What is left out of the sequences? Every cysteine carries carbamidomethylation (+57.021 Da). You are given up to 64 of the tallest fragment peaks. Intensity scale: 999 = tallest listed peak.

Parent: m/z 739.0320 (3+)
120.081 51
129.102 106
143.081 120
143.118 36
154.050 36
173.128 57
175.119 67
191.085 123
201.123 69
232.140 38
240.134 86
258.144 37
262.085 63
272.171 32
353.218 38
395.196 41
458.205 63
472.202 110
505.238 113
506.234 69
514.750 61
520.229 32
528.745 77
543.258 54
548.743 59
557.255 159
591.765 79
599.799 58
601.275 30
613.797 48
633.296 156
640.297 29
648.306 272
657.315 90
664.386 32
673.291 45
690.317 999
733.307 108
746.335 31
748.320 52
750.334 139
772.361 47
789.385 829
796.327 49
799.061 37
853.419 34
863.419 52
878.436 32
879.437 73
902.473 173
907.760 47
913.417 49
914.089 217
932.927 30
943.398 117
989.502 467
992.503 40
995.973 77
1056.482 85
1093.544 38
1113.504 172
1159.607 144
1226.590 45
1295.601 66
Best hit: NM[+15.9949]EKYNFLGISIVGQSNER
Chance of being right: 99%
Mods: oxidation on M2; Monoisotopic mass: 2214.0739 Da; Error: +0.1 ppm; Matched intensity: 70%; Backbone bonds with an ion: 12 of 18; Measured neutral mass: 2214.074 Da
Labelled peaks:
120.081 51 immonium F
129.102 106 ?
143.081 120 ?
143.118 36 ?
154.050 36 ?
173.128 57 int(IS-CO)
175.119 67 y1
191.085 123 ?
201.123 69 int(IS)
232.140 38 ?
240.134 86 int(EK-H2O)
258.144 37 int(EK)
262.085 63 b2
272.171 32 ?
353.218 38 ?
395.196 41 y7(2+)
458.205 63 ?
472.202 110 b7(2+)
505.238 113 y4
506.234 69 ?
514.750 61 ?
520.229 32 b8-NH3(2+)
528.745 77 b8(2+)
543.258 54 ?
548.743 59 b9-NH3(2+)
557.255 159 b9(2+)
591.765 79 ?
599.799 58 ?
601.275 30 ?
613.797 48 b10(2+)
633.296 156 y5
640.297 29 ?
648.306 272 b11-H2O(2+)
657.315 90 b11(2+)
664.386 32 ?
673.291 45 y6-NH3
690.317 999 y6
733.307 108 ?
746.335 31 ?
748.320 52 ?
750.334 139 ?
772.361 47 y7-NH3
789.385 829 y7
796.327 49 b6
799.061 37 ?
853.419 34 ?
863.419 52 ?
878.436 32 ?
879.437 73 ?
902.473 173 y8
907.760 47 ?
913.417 49 ?
914.089 217 ?
932.927 30 ?
943.398 117 b7
989.502 467 y9
992.503 40 ?
995.973 77 ?
1056.482 85 b8
1093.544 38 ?
1113.504 172 b9
1159.607 144 y11
1226.590 45 b10
1295.601 66 b11-H2O

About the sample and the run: Species: Homo sapiens. For digestion, trypsin was used. Which fragmentation method? HCD.